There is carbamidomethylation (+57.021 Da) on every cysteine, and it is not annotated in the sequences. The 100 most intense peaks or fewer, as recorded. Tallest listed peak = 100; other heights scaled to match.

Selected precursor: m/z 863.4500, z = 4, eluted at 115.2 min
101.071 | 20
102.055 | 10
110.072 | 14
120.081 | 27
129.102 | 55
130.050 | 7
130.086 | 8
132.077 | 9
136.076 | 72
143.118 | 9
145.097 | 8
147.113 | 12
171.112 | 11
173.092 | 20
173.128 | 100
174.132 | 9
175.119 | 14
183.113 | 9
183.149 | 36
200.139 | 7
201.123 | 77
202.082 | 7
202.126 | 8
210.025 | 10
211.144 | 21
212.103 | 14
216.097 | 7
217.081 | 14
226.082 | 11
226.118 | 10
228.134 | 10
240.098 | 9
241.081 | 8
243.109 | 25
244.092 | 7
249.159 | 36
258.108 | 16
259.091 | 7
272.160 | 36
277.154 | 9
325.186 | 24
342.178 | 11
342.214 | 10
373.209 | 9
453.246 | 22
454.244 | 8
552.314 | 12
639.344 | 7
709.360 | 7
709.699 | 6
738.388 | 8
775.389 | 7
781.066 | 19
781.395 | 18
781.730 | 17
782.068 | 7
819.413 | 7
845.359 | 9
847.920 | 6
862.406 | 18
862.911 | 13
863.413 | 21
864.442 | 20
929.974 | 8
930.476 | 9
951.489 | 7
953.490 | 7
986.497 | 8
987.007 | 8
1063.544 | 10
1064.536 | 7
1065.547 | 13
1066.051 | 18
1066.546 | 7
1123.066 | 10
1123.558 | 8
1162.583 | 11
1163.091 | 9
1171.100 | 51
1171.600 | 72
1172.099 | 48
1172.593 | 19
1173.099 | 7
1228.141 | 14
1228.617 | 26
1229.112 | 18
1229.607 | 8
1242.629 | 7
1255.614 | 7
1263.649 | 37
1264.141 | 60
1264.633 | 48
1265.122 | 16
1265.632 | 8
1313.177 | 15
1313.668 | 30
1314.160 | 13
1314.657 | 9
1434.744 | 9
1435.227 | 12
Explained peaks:
929.97: y16(2+)
986.50: y17(2+)
1065.55: y19(2+)
1171.10: y21(2+)
781.07: y21(3+)
1228.14: y22(2+)
1263.65: y23(2+)
1313.18: y24(2+)
201.12: b2
272.16: b3
373.21: b4
130.05: y1-H2O
258.11: y2-H2O
259.09: y2-NH3
819.41: y14-NH3(2+)
847.92: y15-NH3(2+)
1162.58: y21-NH3(2+)
183.11: b2-H2O
173.13: a2
325.19: internal PLN
342.18: internal NQV
453.25: internal PLNQ
552.31: internal PLNQV
101.07: imm Q
102.06: imm E
120.08: imm F
174.13: a2 13C
202.13: b2 13C
781.40: y21(3+) 13C
781.73: y21(3+) 13C2
782.07: y21(3+) 13C3
930.48: y16(2+) 13C
1066.05: y19(2+) 13C
1066.55: y19(2+) 13C2
1163.09: y21-NH3(2+) 13C
1171.60: y21(2+) 13C
1172.10: y21(2+) 13C2
1172.59: y21(2+) 13C3
1264.14: y23(2+) 13C
1264.63: y23(2+) 13C2
1313.67: y24(2+) 13C
1314.16: y24(2+) 13C2
1314.66: y24(2+) 13C3
Likeliest peptide: TVATPLNQVANPNSAIFGGARPREEVVQKEQE via the M+1 peak
Confidence: 0.80
Could also be: something else, 0.20
Neutral mass: 3449.771 Da (M+1 peak)

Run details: Sample: Homo sapiens. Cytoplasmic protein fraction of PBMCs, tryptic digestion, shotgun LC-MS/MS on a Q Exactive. The sample: material: peripheral blood mononuclear cells; treatment: inflammatory stimulation; extract: cytoplasmic protein fraction; method: Q Exactive, shotgun LC-MS/MS. Precursor fragmentation: HCD.